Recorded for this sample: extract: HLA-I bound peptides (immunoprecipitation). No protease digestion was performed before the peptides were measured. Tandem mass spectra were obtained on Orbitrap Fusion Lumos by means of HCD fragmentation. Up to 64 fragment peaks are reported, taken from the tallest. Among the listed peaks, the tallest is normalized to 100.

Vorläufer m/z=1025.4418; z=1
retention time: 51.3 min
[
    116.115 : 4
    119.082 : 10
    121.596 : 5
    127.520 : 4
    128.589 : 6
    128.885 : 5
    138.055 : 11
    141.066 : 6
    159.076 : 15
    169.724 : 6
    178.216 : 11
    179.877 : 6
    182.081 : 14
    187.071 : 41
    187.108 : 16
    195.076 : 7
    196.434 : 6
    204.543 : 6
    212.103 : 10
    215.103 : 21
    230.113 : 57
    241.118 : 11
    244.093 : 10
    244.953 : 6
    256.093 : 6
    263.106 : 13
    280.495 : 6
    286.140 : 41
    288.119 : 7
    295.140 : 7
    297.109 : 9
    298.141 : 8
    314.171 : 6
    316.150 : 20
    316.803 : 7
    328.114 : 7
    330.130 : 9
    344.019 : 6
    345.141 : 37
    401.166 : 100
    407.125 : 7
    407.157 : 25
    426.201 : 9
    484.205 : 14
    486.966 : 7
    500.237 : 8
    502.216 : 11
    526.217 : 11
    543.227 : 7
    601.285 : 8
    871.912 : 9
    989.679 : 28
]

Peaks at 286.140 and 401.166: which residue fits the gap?
The separation is 115.026, consistent with aspartate (D) at residue mass 115.027.

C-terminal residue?
It is tyrosine (Y).

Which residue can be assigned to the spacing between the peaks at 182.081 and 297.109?
Delta = 115.028; match: aspartate (D) (residue mass 115.027).

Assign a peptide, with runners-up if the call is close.
DAVDVTQDY (confidence 0.99)

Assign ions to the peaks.
401.166 b(4); 187.071 b(2); 286.140 b(3); 345.141 internal-TQD; 407.157 y(3)-18; 316.150 internal-DVT; 159.076 a(2); 182.081 y(1); 526.217 y(4); 297.109 y(2); 500.237 b(5); 601.285 b(6); 298.141 internal-DVT-18; 314.171 internal-VDV

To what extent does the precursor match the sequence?
Computed m/z 1025.4422, giving -0.4 ppm error.